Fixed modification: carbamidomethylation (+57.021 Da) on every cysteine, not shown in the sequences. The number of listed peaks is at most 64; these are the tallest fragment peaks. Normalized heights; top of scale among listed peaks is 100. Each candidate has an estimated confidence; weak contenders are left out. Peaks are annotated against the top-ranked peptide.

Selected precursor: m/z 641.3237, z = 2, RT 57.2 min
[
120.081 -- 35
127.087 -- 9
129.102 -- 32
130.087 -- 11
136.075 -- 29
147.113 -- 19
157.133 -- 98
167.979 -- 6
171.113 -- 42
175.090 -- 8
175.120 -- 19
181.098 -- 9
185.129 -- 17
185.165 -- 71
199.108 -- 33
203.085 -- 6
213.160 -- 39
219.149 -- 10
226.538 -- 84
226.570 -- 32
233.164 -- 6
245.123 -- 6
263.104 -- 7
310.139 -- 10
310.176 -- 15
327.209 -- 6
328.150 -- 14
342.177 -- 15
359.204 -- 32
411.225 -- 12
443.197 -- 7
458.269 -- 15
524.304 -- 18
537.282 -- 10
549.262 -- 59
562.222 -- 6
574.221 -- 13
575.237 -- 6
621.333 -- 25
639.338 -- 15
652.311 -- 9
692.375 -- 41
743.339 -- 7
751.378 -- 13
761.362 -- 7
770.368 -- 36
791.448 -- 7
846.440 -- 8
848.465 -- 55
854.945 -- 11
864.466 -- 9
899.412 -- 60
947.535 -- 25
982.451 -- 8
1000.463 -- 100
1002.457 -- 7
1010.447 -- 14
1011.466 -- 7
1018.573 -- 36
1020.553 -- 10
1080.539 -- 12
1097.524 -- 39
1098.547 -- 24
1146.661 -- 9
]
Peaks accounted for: y1 (147.113); y2 (310.176); y3 (411.225); y4 (524.304); y5 (639.338); y6 (770.368); y7 (899.412); y8 (1000.463); y9 (1097.524); y9^2 (549.262); b2 (185.129); y1-H2O (129.102); y1-NH3 (130.087); y5-H2O (621.333); y8-H2O (982.451); a2 (157.133); int PTE-H2O (310.139); int PTE (328.150); int PTEMD (574.221); Y immonium (136.075)
Leading candidate: AIPTEMDLTYK
Reliability: 0.99
PTMs: none; Elemental formula: C57H92N12O19S; Calculated monoisotopic mass: 1280.6322 Da; Share of listed intensity explained: 43%; Bond coverage: 9 of 10; Order taken from the database: A1-I2
Likely interfering peptide: VLFDANNKAVGVAYVPSR, 3+, precursor 640.68. Ions: y1 (175.120); b2 (213.160); y3 (359.204); y4 (458.269); y6 (692.375); y8 (848.465); y9 (947.535); y10 (1018.573); y11 (1146.661)

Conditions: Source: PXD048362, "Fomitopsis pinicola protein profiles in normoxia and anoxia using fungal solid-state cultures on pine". organism=Fomitopsis pinicola. Proteins were proteolysed with trypsin. Instrument for these spectra: Orbitrap Exploris 480.